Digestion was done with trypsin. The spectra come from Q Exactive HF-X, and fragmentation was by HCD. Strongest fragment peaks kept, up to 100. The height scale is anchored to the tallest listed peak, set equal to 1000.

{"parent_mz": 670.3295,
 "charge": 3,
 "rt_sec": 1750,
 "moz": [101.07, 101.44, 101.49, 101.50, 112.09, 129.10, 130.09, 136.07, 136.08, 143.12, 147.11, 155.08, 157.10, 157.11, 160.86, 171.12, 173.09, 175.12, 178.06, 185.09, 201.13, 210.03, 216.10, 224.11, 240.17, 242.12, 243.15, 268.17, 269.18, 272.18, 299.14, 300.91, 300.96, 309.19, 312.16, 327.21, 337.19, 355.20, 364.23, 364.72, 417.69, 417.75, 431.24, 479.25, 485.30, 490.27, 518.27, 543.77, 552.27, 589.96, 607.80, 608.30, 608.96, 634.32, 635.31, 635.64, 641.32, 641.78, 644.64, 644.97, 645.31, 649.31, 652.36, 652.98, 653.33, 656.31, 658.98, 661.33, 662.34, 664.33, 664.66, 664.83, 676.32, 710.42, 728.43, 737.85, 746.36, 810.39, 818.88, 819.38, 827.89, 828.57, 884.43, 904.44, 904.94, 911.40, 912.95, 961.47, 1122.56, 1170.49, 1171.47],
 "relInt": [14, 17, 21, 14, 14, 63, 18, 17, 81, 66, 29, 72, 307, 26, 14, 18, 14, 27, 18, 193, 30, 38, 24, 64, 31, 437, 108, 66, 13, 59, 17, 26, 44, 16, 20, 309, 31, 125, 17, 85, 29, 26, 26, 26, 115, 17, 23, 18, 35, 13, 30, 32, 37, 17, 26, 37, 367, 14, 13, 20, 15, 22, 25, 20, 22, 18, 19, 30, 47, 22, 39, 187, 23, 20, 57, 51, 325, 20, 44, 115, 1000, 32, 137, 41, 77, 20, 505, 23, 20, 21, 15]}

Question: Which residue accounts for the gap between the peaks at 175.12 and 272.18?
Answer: The difference is 97.06, which corresponds to proline (P), residue mass 97.05.

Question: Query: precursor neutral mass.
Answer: From (m/z − 1.00728) × 3 we get 2007.967 Da.

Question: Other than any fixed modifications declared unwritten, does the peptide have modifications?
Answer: Yes, it is modified: deamidation on N13.

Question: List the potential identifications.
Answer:
1) SPGIYYNQENDKN[Deamidated]GRPR	high, 98%

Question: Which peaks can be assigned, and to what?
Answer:
ion	m/z
immonium Q	101.07
immonium R-NH3	112.09
immonium Y	136.08
int. GI-CO	143.12
int. PG	155.08
a2	157.10
y1-H2O	157.11
int. GI	171.12
y1	175.12
b2	185.09
b3-H2O	224.11
b3	242.12
y4++	243.15
int. PGI	268.17
y2	272.18
a4	327.21
b4-H2O	337.19
b4	355.20
y6++	364.72
int. PGIY	431.24
y8++	479.25
y4	485.30
a5	490.27
b5	518.27
y9++	543.77
y14+++	589.96
y10++	607.80
y10++ M+1	608.30
y15+++	608.96
y16+++	641.32
y11-NH3++	656.31
prec-NH3+++	664.66
y11++	664.83
y6	728.43
y12-NH3++	737.85
y12++	746.36
y13-H2O++	818.88
y13-NH3++	819.38
y13++	827.89
y14++	884.43
y15-NH3++	904.44
y15-NH3++ M+1	904.94
y15++	912.95
y16++	961.47